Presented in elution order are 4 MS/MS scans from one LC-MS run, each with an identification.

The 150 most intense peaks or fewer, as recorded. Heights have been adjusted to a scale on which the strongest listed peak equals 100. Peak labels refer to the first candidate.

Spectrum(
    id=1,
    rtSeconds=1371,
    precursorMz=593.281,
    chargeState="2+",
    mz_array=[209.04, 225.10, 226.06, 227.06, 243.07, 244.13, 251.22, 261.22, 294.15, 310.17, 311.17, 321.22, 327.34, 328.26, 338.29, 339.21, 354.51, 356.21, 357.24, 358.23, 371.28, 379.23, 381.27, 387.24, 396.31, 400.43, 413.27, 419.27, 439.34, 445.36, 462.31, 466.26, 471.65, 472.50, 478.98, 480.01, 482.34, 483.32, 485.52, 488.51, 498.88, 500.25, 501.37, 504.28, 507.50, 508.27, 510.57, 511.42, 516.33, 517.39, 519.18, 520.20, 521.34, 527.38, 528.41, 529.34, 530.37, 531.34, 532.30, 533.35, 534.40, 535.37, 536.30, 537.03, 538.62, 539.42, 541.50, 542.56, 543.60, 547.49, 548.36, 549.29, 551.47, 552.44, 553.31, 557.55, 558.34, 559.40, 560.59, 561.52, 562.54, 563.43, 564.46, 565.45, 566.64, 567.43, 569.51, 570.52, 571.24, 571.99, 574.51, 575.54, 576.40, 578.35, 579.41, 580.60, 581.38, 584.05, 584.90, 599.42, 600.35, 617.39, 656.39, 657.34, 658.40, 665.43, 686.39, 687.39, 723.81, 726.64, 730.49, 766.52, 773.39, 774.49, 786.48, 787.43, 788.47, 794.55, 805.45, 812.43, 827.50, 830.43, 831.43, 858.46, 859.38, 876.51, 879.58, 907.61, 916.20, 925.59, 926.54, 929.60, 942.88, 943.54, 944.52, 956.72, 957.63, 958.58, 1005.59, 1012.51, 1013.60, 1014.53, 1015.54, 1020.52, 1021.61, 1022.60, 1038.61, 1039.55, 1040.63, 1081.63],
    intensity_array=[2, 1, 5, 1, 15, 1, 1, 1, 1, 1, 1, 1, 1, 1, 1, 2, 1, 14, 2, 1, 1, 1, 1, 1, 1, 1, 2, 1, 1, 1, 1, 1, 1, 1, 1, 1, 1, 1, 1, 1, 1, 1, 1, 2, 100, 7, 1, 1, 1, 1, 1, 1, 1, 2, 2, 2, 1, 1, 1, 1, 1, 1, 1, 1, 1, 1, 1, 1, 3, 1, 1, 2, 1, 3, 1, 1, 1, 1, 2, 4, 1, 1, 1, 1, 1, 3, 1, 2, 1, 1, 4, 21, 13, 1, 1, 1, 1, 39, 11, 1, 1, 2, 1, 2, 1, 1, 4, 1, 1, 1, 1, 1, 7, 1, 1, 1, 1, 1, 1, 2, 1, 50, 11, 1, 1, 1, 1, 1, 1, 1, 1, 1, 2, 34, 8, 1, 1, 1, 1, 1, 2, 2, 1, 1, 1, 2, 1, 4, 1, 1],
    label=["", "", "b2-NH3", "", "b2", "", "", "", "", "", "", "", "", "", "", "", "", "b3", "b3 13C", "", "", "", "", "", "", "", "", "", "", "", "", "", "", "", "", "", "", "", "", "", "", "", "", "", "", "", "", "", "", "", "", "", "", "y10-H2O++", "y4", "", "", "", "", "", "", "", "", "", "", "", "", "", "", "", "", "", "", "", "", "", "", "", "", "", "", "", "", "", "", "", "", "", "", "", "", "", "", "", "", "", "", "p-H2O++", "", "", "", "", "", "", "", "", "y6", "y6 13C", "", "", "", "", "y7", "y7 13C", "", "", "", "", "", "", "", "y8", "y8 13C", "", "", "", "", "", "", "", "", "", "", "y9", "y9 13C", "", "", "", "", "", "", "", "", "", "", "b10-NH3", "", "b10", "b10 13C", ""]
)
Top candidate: NQIGSSAM[Oxidation]AYK - confident
Calculated monoisotopic mass: 1184.5496 Da

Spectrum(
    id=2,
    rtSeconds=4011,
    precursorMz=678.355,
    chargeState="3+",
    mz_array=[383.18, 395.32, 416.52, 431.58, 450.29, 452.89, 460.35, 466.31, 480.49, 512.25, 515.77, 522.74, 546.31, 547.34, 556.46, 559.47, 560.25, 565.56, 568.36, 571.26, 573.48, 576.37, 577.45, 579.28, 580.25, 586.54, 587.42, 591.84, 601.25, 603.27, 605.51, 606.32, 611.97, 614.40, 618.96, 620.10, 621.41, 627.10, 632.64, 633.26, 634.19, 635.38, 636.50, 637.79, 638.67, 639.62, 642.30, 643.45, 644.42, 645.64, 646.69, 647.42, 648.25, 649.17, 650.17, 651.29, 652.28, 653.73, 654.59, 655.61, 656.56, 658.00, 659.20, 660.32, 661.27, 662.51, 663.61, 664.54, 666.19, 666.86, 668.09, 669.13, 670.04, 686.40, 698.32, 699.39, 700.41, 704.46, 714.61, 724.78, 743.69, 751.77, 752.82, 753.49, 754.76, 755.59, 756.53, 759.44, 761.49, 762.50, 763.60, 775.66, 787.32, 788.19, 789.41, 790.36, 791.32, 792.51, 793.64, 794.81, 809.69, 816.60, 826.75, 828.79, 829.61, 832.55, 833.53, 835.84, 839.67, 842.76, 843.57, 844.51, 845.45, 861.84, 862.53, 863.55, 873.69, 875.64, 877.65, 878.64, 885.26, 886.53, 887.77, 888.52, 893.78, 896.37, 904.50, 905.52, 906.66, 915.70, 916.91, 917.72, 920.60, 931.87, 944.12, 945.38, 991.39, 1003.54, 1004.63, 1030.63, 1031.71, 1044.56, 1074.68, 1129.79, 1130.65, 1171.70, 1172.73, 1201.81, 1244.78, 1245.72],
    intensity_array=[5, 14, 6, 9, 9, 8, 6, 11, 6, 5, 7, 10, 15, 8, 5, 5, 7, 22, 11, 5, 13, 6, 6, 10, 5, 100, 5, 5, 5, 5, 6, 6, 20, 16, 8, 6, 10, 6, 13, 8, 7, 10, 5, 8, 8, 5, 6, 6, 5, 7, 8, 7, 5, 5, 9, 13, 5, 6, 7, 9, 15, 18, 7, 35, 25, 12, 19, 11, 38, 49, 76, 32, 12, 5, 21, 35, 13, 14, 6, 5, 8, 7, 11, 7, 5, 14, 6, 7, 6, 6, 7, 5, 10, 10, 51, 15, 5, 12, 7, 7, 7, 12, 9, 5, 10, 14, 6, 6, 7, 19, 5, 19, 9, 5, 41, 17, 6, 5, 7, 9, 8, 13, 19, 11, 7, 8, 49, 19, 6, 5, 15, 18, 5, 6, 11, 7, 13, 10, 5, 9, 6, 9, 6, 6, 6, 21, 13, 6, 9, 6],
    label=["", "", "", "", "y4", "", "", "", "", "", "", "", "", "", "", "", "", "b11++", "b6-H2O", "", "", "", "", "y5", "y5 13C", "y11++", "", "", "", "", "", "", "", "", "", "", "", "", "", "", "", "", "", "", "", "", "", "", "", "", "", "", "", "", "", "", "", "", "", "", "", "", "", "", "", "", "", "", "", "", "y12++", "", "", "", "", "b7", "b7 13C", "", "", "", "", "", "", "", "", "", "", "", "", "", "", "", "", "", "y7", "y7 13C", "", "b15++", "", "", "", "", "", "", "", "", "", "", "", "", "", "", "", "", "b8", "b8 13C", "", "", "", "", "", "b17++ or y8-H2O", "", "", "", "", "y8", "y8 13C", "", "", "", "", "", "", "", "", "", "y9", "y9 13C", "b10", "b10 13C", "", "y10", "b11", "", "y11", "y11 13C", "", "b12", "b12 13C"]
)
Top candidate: QISSLGIYPAVDPLESTSR - confident
Calculated monoisotopic mass: 2032.0477 Da

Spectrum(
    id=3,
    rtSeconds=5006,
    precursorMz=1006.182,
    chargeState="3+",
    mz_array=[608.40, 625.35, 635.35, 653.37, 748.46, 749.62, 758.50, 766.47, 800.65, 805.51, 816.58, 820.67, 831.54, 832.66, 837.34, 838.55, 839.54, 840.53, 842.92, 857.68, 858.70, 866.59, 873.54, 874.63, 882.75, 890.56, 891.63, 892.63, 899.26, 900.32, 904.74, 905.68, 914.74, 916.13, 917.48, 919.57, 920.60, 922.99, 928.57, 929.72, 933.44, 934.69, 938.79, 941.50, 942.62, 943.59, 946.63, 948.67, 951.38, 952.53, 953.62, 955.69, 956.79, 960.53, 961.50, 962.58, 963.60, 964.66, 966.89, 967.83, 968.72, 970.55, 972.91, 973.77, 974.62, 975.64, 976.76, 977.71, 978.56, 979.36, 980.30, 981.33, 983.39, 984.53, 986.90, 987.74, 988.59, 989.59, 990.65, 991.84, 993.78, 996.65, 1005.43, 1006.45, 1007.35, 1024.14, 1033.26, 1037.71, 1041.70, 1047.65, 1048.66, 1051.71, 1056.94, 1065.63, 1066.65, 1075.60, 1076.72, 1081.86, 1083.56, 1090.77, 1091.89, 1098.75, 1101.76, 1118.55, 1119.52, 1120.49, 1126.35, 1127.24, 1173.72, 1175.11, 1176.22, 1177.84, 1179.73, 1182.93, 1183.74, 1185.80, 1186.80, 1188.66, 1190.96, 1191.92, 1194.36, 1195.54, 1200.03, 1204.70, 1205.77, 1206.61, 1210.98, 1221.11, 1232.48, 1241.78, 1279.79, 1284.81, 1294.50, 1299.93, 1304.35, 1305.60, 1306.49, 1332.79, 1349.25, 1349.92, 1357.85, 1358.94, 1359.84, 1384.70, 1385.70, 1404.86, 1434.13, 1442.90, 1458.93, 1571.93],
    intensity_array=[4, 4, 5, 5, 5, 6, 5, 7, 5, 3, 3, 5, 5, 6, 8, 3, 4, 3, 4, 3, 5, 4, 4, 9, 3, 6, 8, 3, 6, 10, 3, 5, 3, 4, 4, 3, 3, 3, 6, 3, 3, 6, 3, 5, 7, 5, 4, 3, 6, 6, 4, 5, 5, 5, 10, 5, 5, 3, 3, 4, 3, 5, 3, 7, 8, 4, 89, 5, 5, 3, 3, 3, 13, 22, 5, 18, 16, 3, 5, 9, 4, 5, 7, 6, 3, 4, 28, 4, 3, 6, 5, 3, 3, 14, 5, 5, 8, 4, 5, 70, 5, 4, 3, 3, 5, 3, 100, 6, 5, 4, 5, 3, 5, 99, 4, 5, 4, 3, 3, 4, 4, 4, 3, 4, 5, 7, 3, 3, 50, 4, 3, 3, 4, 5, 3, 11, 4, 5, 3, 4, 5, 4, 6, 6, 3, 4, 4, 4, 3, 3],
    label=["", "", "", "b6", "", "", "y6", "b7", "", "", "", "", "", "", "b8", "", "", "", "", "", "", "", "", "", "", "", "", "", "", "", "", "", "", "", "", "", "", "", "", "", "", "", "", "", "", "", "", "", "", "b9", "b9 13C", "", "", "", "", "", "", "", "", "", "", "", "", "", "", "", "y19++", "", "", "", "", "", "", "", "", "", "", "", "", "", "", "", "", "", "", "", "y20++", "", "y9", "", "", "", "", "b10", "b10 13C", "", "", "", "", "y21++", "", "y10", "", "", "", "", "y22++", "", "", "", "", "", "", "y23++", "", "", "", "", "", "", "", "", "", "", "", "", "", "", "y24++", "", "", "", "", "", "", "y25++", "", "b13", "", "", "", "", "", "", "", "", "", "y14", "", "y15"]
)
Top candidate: FGDSFVLADIPGIIEGASEGIGLGHEFLR - fairly confident
Calculated monoisotopic mass: 3015.5342 Da

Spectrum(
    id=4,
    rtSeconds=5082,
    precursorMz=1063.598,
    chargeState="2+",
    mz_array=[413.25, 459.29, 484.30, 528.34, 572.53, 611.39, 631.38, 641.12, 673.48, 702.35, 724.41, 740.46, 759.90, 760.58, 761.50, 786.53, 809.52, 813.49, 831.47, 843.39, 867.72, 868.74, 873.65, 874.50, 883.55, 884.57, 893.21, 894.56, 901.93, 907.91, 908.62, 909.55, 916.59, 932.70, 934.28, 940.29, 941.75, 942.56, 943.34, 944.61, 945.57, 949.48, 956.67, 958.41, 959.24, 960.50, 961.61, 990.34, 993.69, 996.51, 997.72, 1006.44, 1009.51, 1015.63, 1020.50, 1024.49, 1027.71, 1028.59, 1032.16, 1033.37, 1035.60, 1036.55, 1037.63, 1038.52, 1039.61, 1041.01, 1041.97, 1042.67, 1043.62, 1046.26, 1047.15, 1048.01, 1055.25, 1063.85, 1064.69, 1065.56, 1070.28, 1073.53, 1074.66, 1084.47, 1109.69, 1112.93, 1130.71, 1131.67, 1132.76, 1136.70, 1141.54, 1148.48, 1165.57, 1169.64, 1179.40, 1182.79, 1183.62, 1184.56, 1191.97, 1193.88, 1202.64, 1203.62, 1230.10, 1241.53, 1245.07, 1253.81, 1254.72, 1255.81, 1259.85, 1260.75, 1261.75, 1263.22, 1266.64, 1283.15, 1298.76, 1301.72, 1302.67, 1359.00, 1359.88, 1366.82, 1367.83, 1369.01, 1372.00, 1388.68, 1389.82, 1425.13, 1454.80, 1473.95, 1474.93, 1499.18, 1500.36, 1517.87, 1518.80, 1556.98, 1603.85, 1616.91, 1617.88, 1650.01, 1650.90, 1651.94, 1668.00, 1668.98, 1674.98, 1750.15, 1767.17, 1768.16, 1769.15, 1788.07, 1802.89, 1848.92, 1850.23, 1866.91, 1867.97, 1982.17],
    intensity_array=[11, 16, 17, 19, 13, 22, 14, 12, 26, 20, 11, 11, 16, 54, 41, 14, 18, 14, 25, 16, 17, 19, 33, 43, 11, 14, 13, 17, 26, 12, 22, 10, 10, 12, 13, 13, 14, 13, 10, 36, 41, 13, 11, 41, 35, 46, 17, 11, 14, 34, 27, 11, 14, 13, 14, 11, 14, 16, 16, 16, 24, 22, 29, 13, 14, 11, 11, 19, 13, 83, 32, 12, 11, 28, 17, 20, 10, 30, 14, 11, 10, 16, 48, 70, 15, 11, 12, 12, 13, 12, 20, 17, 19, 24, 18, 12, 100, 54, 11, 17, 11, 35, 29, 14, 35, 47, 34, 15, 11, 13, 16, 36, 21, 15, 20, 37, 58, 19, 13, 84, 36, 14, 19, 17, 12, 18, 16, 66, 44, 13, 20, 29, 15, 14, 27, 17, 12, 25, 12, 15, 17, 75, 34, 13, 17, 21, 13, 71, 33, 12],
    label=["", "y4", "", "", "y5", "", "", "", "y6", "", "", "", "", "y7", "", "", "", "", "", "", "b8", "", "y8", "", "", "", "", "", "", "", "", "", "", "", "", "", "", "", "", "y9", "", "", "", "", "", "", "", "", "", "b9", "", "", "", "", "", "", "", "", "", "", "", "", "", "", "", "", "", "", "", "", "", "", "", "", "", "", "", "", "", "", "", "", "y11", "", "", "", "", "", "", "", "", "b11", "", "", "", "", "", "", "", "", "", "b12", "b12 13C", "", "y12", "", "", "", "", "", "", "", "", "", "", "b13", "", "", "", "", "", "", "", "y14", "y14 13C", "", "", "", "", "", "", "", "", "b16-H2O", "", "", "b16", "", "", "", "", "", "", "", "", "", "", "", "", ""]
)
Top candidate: LLIIAEDVEGEALSTLVVNK - confident
Calculated monoisotopic mass: 2125.1882 Da

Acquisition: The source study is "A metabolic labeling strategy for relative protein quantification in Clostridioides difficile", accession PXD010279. Sampled organism(s): Clostridioides difficile 630. Cytosolic protein from sonicated cells, 14N sample mixed 1:1 with 15N heavy standard, SDS-PAGE with 10 gel slices, in-gel trypsin digestion, iRT peptides; nanoLC C18 80 min gradient, LTQ Orbitrap Velos Pro, top-20 DDA. Conditions of this sample: strain: 630Δerm; material: cells; extract: cytosolic protein fraction; medium: brain heart infusion (BHI) complex medium; time: late exponential phase; internal standard: 15N-labelled cells grown on 15N-CDCM. The protein sample was treated with trypsin for digestion. Spectra were acquired by CID fragmentation; the instrument was LTQ Orbitrap Velos. The fragment scans are low resolution (about ±0.5 m/z).